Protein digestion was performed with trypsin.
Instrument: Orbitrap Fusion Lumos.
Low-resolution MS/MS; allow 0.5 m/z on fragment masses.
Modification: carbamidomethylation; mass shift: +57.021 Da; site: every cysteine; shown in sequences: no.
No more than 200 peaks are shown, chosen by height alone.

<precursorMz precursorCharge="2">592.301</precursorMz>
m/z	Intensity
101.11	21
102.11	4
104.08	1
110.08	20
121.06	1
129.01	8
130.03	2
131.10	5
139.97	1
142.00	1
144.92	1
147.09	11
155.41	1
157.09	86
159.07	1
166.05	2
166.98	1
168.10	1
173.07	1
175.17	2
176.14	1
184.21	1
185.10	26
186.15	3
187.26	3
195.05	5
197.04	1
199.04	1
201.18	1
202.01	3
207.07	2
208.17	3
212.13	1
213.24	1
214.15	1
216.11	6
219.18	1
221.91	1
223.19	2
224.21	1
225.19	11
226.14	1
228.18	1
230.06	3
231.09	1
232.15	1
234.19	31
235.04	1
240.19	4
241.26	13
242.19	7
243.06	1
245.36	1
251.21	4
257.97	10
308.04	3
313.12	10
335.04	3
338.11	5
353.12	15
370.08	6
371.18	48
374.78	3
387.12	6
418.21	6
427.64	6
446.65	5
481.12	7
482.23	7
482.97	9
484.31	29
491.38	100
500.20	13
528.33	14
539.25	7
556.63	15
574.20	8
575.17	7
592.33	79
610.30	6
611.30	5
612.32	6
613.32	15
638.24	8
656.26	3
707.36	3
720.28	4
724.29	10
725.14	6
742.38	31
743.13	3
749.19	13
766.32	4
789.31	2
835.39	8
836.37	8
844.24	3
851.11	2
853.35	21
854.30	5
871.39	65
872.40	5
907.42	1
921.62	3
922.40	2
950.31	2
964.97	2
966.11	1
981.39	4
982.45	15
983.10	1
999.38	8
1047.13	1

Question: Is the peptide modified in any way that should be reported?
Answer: No reportable modification.

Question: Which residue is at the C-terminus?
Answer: It is lysine (K).

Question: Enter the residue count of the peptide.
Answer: Peptide length = 10 residues.

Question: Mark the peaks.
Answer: 147.09 is y1 +K; 234.19 is y2 +S; 371.18 is y3 +H; 484.31 is y4 +L; 613.32 is y5 +E; 742.38 is y6 +E; 871.39 is y7 +E; 999.38 is y8 +Q; 500.20 is y8^2; 556.63 is y9^2 +L; 185.10 is b2 +AL; 313.12 is b3 +Q; 950.31 is b8; 129.01 is y1-H2O; 216.11 is y2-H2O; 353.12 is y3-H2O; 724.29 is y6-H2O; 853.35 is y7-H2O; 981.39 is y8-H2O; 982.45 is y8-NH3; 491.38 is y8-H2O^2; 157.09 is a2; 110.08 is imm H; 725.14 is y6-H2O iso1; 872.40 is y7 iso1

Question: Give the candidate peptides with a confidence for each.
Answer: ALQEEELHSK (prob. 0.99)

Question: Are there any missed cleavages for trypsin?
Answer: None present.

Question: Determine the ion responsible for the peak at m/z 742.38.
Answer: For m/z 742.38, the assignment is y6: the last 6 residues (EELHSK), charge 1+.